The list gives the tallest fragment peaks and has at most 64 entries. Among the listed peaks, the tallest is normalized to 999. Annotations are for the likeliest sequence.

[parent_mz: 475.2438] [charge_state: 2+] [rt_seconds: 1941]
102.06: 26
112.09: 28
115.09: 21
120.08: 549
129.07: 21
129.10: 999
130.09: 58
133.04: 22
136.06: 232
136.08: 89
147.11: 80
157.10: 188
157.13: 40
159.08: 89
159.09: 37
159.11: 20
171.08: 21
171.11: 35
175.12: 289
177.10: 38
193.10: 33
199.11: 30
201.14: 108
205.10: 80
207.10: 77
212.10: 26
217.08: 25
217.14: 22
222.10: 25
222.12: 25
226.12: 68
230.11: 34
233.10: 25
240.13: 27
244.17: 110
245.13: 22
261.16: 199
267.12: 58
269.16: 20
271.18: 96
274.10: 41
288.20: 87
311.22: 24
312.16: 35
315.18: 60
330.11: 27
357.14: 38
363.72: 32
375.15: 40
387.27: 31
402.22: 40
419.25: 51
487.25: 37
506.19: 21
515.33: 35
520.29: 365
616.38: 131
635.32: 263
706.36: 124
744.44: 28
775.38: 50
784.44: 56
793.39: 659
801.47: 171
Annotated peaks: y1 +R 175.12, y2 +I 288.20, y3 +M 419.25, y4 +T 520.29, y5 +D 635.32, y6 +A 706.36, y7 +S 793.39, b2 +GV 157.10, b8 775.38, y2-NH3 271.18, y3-NH3 402.22, b3-H2O 226.12, a2 129.10, internal SA 159.08, internal DT 217.08, internal MI-CO 217.14, internal TM 233.10, internal MI 245.13, internal SAD 274.10, internal SADT 375.15, R-NH3 immonium 112.09
Candidate: GVSADTMIR
Chance of being right: 99%
Lower-ranked matches: none found
Formula: C38H68N12O14S; Monoisotopic mass: 948.4699 Da; Error: +3.3 ppm; Matched intensity: 55%; Cleavages seen: 7 of 8; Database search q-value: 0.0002; Order not shown by the fragments: G1-V2
Probable co-eluting peptide: FGQTQVLR [z=2] - b2 205.10, y3 387.27, y4 515.33, y5 616.38, y6 744.44

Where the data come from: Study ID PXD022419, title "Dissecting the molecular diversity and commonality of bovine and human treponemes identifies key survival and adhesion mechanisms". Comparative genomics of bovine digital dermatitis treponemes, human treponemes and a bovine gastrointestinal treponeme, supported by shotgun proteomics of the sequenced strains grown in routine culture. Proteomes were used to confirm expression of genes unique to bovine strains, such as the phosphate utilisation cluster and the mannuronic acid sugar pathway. The sample: organism: Treponema sp. T19; material: cell pellet. Protease: trypsin. Spectra were acquired on Q Exactive.